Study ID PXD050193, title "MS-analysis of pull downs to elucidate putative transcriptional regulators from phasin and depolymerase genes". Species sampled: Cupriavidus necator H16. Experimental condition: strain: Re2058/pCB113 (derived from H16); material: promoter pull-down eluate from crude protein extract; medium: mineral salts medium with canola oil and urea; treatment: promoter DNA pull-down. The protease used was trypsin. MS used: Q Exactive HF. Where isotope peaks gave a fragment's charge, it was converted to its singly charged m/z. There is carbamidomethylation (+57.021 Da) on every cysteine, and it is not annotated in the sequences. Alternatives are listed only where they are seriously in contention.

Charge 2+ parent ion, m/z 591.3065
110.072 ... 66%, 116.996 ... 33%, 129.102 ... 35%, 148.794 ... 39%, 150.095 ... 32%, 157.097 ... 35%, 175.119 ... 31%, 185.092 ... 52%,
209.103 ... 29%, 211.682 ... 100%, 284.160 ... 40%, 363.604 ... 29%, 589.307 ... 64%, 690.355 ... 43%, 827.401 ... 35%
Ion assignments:
y1 175.119
y5 589.307
b2 185.092
b3 284.160
b7 690.355
a2 157.097
internal AH 209.103
immonium H 110.072
Proposed peptide: SPVAHTPYPGR
Probability correct: 0.99
Modifications: none
Monoisotopic mass: 1180.5989 Da
Precursor error: -0.4 ppm
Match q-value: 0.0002